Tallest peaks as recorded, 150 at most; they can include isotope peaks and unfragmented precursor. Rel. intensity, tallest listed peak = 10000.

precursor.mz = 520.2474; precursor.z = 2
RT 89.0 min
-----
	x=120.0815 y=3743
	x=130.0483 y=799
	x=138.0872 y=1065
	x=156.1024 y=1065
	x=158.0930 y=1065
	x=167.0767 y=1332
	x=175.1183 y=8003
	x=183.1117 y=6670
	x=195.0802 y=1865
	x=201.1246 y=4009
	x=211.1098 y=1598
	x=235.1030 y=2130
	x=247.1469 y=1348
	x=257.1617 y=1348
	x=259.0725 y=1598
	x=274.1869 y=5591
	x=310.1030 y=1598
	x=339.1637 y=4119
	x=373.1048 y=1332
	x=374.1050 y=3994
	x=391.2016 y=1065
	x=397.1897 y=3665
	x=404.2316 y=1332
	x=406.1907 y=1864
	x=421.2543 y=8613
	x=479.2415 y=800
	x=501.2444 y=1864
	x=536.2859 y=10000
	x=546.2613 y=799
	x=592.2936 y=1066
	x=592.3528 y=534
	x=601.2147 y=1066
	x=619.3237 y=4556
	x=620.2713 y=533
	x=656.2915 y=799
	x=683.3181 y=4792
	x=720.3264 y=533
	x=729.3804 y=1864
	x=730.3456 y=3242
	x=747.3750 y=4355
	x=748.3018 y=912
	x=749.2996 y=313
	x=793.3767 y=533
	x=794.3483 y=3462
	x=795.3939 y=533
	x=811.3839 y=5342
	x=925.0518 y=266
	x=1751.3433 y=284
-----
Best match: EVQM(ox)DFVR
Certainty: almost certain, 99%
Other candidates: none
Mods: oxidation on M4 | Calculated mass: 1038.4804 Da | Precursor mass error: -0.2 ppm | Intensity explained: 62% | Bonds covered: 6 of 7 | Measured neutral mass: 1038.480 Da | Order not shown by the fragments: E1-V2
Ions assigned:
| m/z | ion |
|---|---|
| 120.08 | immonium F |
| 158.09 | y1-17 |
| 175.12 | y1 |
| 201.12 | a2 |
| 211.11 | b2-18 |
| 257.16 | y2-17 |
| 274.19 | y2 |
| 339.16 | b3-18 |
| 397.19 | y6-18^2+ |
| 404.23 | y3-17 |
| 406.19 | y6^2+ |
| 421.25 | y3 |
| 536.29 | y4 |
| 683.32 | y5 |
| 747.38 | y6-64 |
| 748.30 | b6-18 |
| 749.30 | b6-18 M+1 |
| 794.35 | y6-17 |
| 811.38 | y6 |

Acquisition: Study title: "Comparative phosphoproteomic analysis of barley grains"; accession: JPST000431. Sample conditions: organism: Hordeum vulgare; material: seed embryo; extract: phosphopeptide enrichment (HAMMOC). The enzyme used for digestion was trypsin. The instrument was TripleTOF 5600.